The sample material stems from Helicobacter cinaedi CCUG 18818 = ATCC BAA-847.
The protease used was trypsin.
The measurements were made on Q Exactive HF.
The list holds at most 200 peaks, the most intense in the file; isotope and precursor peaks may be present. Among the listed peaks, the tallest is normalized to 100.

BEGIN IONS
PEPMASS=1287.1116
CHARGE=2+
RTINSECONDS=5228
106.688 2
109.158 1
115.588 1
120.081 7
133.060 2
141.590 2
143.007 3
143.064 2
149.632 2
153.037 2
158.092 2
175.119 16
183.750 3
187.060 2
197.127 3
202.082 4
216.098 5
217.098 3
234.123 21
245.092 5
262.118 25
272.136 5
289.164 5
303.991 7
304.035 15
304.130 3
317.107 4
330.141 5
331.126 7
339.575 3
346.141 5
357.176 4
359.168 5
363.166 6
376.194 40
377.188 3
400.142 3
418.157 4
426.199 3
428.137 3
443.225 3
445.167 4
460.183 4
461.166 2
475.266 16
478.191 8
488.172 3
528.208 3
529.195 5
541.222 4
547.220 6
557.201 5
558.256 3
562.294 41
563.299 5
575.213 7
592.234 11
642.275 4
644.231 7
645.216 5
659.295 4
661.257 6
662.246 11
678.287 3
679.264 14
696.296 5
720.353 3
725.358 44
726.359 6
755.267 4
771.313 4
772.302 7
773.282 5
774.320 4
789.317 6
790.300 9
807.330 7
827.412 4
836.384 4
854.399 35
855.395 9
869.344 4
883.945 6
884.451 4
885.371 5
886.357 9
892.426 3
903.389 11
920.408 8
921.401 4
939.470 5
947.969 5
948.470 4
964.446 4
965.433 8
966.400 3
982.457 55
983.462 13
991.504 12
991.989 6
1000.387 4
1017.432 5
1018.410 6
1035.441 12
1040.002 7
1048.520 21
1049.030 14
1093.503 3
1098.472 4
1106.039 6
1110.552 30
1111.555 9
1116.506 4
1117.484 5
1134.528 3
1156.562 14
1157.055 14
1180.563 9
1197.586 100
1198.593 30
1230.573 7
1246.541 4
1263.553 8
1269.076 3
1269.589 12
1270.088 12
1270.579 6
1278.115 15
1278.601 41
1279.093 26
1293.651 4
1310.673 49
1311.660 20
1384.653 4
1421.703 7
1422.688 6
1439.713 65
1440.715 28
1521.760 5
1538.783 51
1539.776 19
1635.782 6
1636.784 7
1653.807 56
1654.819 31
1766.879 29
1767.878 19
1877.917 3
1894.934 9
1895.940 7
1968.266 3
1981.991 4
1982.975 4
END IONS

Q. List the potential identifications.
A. NFTDNSQLDVEISKQEYSVSNR
Confidence in the match: 0.99
Alternative assignments: none found

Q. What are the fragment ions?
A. 120.081 (immonium F); 158.092 (y1-NH3); 175.119 (y1); 202.082 (internal-NS); 216.098 (internal-SQ); 234.123 (a2); 245.092 (b2-NH3); 262.118 (b2); 272.136 (y2-NH3); 289.164 (y2); 317.107 (internal-DNS); 330.141 (internal-NSQ); 331.126 (internal-TDN); 346.141 (b3-NH3); 357.176 (internal-QLD); 359.168 (y3-NH3); 363.166 (b3); 376.194 (y3); 418.157 (internal-TDNS); 443.225 (internal-NSQL); 445.167 (internal-DNSQ); 460.183 (b4-H2O); 461.166 (b4-NH3); 475.266 (y4); 478.191 (b4); 562.294 (y5); 563.299 (y5 isotope); 575.213 (b5-NH3); 592.234 (b5); 661.257 (b6-H2O); 662.246 (b6-NH3); 679.264 (b6); 720.353 (y12++); 725.358 (y6); 726.359 (y6 isotope); 789.317 (b7-H2O); 790.300 (b7-NH3); 807.330 (b7); 827.412 (y14++); 836.384 (y7-H2O); 854.399 (y7); 855.395 (y7 isotope); 883.945 (y15++); 884.451 (y15++ isotope); 903.389 (b8-NH3); 920.408 (b8); 939.470 (y16-NH3++); 947.969 (y16++); 948.470 (y16++ isotope); 964.446 (y8-H2O); 965.433 (y8-NH3); 982.457 (y8); 983.462 (y8 isotope); 991.504 (y17++); 1017.432 (b9-H2O); 1018.410 (b9-NH3); 1035.441 (b9); 1040.002 (y18-NH3++); 1048.520 (y18++); 1049.030 (y18++ isotope); 1106.039 (y19++); 1110.552 (y9); 1111.555 (y9 isotope); 1116.506 (b10-H2O); 1117.484 (b10-NH3); 1134.528 (b10); 1156.562 (y20++); 1157.055 (y20++ isotope); 1180.563 (y10-NH3); 1197.586 (y10); 1198.593 (y10 isotope); 1246.541 (b11-NH3); 1263.553 (b11); 1278.115 (precursor-H2O++); 1278.601 (precursor-NH3++); 1279.093 (precursor-NH3++ isotope); 1293.651 (y11-NH3); 1310.673 (y11); 1421.703 (y12-H2O); 1422.688 (y12-NH3); 1439.713 (y12); 1440.715 (y12 isotope); 1521.760 (y13-NH3); 1538.783 (y13); 1539.776 (y13 isotope); 1635.782 (y14-H2O); 1636.784 (y14-NH3); 1653.807 (y14); 1654.819 (y14 isotope); 1766.879 (y15); 1767.878 (y15 isotope); 1877.917 (y16-NH3); 1894.934 (y16); 1895.940 (y16 isotope); 1981.991 (y17)